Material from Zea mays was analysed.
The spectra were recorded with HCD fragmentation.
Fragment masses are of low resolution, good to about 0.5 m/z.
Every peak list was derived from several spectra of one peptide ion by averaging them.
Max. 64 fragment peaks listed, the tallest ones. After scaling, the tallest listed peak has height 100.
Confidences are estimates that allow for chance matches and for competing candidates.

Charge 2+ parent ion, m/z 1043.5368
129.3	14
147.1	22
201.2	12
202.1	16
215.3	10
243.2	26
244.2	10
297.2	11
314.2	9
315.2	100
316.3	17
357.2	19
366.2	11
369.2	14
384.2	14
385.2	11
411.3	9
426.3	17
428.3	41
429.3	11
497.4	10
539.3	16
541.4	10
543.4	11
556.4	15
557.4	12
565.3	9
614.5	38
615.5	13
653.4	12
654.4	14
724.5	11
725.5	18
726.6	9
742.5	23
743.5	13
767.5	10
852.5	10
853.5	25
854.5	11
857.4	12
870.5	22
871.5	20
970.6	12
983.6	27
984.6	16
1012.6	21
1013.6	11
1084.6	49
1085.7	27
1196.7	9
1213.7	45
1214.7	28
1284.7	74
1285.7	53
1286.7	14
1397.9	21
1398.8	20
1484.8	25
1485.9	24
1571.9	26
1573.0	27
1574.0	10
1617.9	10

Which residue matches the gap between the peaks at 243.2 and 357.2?
Gap of 114.0 observed, consistent with residue mass 114.0 for asparagine (N).

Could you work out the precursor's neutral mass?
In daltons, 2085.059, from (m/z − 1.00728) × 2.

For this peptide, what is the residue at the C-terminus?
Lysine (K)

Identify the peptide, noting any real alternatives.
LENSASSLAETIQQGELPAK - 99%

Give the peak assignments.
- 315.2: y3
- 1284.7: y12
- 1285.7: y12+i
- 1084.6: y10
- 1213.7: y11
- 428.3: y4
- 614.5: y6
- 1214.7: y11+i
- 983.6: y9
- 1573.0: y15+i
- 1085.7: y10+i
- 1571.9: y15
- 243.2: b2
- 853.5: y8-17
- 1484.8: y14
- 1485.9: y14+i
- 742.5: y7
- 147.1: y1
- 870.5: y8
- 1397.9: y13
- 1398.8: y13+i
- 357.2: b3
- 725.5: y7-17
- 426.3: b4-18
- 984.6: y9+i
- 539.3: y5-18
- 615.5: y6+i
- 743.5: y7+i
- 201.2: y2-17
- 854.5: y8-17+i
- 297.2: y3-18
- 429.3: y4+i
- 724.5: y7-18
- 497.4: b5-18
- 215.3: a2
- 852.5: y8-18
- 1196.7: y11-17
- 411.3: y4-17
- 726.6: y7-17+i